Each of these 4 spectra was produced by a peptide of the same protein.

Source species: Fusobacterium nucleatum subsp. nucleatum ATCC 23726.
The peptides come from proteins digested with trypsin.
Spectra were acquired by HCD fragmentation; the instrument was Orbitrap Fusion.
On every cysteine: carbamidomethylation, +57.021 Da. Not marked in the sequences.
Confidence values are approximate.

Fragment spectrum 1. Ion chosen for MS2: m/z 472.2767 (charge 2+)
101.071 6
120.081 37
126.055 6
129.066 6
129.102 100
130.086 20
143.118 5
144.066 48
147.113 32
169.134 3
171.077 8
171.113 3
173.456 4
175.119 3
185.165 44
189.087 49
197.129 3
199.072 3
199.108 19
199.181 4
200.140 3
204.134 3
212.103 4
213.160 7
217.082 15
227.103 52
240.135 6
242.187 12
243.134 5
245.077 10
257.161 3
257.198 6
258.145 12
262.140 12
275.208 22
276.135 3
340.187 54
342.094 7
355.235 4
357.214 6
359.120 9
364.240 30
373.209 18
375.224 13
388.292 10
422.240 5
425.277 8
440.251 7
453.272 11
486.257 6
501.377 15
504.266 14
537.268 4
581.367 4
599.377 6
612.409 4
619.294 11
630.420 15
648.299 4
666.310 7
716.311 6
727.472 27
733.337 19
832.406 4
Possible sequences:
  DTPEIIKK (0.99)
Identified fragments:
| m/z | ion |
|---|---|
| 129.102 | y1-H2O |
| 130.086 | y1-NH3 |
| 147.113 | y1 |
| 189.087 | a2 |
| 199.072 | b2-H2O |
| 217.082 | b2 |
| 257.198 | y2-H2O |
| 275.208 | y2 |
| 340.187 | int(PEI) |
| 355.235 | y6-H2O^2 |
| 364.240 | y6^2 |
| 388.292 | y3 |
| 453.272 | int(PEII) |
| 501.377 | y4 |
| 581.367 | int(PEIIK) |
| 612.409 | y5-H2O |
| 630.420 | y5 |
| 727.472 | y6 |
Probable co-eluting peptide: LVNDELDK (2+), giving b2 213.160, y2 262.140, y3 375.224, y4 504.266, y5 619.294, y6 733.337, y7 832.406

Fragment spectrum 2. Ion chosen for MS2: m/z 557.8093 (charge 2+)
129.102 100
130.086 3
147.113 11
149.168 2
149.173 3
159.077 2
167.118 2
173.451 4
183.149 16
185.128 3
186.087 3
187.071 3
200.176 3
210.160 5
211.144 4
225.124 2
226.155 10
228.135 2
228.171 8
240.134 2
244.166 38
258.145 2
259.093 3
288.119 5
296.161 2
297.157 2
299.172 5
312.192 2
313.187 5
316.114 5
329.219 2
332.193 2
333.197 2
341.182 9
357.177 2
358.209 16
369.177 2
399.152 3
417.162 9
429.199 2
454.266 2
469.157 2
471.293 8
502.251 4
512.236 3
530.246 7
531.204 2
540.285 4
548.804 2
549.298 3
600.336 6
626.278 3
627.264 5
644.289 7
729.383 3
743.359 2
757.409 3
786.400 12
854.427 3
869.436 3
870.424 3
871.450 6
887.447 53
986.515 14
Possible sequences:
  KVTGEELNPK (0.99)
Identified fragments:
| m/z | ion |
|---|---|
| 129.102 | y1-H2O |
| 130.086 | y1-NH3 |
| 147.113 | y1 |
| 159.077 | int(TG) |
| 187.071 | int(GE) |
| 200.176 | a2 |
| 210.160 | b2-H2O |
| 211.144 | b2-NH3 |
| 226.155 | y2-H2O |
| 228.135 | int(LN) |
| 228.171 | b2 |
| 244.166 | y2 |
| 258.145 | b5^2 |
| 259.093 | int(EE) |
| 288.119 | int(TGE) |
| 312.192 | b3-NH3 |
| 316.114 | int(GEE) |
| 329.219 | b3 |
| 341.182 | y3-NH3 |
| 357.177 | int(ELN) |
| 358.209 | y3 |
| 417.162 | int(TGEE) |
| 429.199 | int(GEEL) |
| 454.266 | y4-NH3 |
| 471.293 | y4 |
| 548.804 | parent-H2O^2 |
| 549.298 | parent-NH3^2 |
| 600.336 | y5 |
| 729.383 | y6 |
| 757.409 | b7 |
| 786.400 | y7 |
| 854.427 | b8-NH3 |
| 869.436 | y8-H2O |
| 870.424 | y8-NH3 |
| 871.450 | b8 |
| 887.447 | y8 |
| 986.515 | y9 |

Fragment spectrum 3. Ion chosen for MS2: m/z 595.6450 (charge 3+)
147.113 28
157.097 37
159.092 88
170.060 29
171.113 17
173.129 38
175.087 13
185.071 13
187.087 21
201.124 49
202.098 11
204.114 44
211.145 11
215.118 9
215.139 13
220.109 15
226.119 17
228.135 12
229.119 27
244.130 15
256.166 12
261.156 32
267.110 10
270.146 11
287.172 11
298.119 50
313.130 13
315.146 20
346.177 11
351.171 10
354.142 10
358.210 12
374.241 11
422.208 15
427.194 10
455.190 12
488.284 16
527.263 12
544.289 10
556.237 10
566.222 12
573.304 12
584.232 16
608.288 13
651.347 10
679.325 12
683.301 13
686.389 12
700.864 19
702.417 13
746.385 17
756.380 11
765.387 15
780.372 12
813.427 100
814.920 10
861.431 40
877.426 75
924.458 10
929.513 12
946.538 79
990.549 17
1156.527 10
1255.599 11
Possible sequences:
  GVVETSEHPFTLNLNK (0.99)
Identified fragments:
| m/z | ion |
|---|---|
| 147.113 | y1 |
| 157.097 | b2 |
| 244.130 | y2-NH3 |
| 256.166 | b3 |
| 261.156 | y2 |
| 346.177 | int(PFT) |
| 354.142 | int(SEH) |
| 374.241 | y3 |
| 455.190 | int(TSEH) |
| 488.284 | y4 |
| 573.304 | int(PFTLN) |
| 686.389 | int(PFTLNL) |
| 700.864 | y12^2 |
| 702.417 | y6 |
| 756.380 | y13-H2O^2 |
| 765.387 | y13^2 |
| 814.920 | y14^2 |
| 929.513 | y8-NH3 |
| 946.538 | y8 |
Probable co-eluting peptide: WQPTAWAGM[+15.9949]K (2+), giving b2 315.146, y3 351.171, y4 422.208, y5 608.288, y6 679.325, y7 780.372, y8 877.426

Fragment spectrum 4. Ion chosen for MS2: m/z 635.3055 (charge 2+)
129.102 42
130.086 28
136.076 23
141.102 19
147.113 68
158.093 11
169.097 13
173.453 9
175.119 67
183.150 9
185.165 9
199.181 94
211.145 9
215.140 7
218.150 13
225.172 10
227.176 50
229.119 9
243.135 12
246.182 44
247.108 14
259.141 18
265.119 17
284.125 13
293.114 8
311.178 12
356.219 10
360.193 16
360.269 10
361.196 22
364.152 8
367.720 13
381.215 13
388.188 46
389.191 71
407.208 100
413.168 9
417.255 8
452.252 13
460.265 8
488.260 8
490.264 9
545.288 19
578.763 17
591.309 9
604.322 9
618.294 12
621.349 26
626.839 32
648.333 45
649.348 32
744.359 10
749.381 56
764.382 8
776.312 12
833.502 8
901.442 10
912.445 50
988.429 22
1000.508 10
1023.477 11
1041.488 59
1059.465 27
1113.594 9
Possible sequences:
  IPADEYEAYAK (0.99)
Identified fragments:
| m/z | ion |
|---|---|
| 129.102 | y1-H2O |
| 130.086 | y1-NH3 |
| 136.076 | imm. Y |
| 147.113 | y1 |
| 183.150 | a2 |
| 211.145 | b2 |
| 218.150 | y2 |
| 381.215 | y3 |
| 452.252 | y4 |
| 578.763 | y10^2 |
| 744.359 | y6 |
| 988.429 | y8 |
| 1059.465 | y9 |
Probable co-eluting peptide: LLEYTGTVSER (2+), giving y1 175.119, b2 227.176, b3 356.219, y4 490.264, y5 591.309, y6 648.333, y7 749.381, y8 912.445, y9 1041.488

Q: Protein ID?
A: Metal-dependent carboxypeptidase (taq, D5RE17).

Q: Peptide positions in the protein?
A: IPADEYEAYAK (93-103), GVVETSEHPFTLNLNK (224-239), DTPEIIKK (464-471), KVTGEELNPK (471-480).

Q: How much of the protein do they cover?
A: Sequence coverage is 9% (44 of 496 residues).